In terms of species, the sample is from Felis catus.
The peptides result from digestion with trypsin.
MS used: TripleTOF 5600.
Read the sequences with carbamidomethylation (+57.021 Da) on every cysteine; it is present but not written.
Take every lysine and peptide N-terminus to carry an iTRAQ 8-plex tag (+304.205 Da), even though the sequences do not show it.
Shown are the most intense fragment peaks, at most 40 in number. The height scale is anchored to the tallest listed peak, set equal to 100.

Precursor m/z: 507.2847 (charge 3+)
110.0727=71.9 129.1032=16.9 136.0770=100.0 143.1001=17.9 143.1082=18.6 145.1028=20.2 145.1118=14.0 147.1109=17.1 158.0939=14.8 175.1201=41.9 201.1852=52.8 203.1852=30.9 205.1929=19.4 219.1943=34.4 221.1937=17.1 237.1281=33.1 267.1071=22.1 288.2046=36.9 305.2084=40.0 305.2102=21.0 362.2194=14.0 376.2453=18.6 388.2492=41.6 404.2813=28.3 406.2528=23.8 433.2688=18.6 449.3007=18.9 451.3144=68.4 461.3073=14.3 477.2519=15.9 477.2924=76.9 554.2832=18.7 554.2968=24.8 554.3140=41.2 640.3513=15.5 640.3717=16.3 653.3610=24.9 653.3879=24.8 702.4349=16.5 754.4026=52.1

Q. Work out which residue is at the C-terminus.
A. Arginine [R].

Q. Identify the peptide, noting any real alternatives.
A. TAYNLVHELR (99%)

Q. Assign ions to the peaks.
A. 110.0727 immonium H | 136.0770 immonium Y | 158.0939 y(1)-NH3 | 175.1201 y(1) | 267.1071 internal HE | 288.2046 y(2) | 305.2084 cleaved tag | 406.2528 b(1) | 449.3007 a(2) | 477.2924 b(2) | 554.2968 y(4) | 640.3513 b(3) | 653.3610 y(5) | 754.4026 b(4)

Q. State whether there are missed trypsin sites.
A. It has none.

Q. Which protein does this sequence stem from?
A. Trafficking protein particle complex subunit 11 (TRAPPC11, A0ABI7WZA6), residues 249 to 258.

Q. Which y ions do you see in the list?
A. y1, y2, y4 and y5.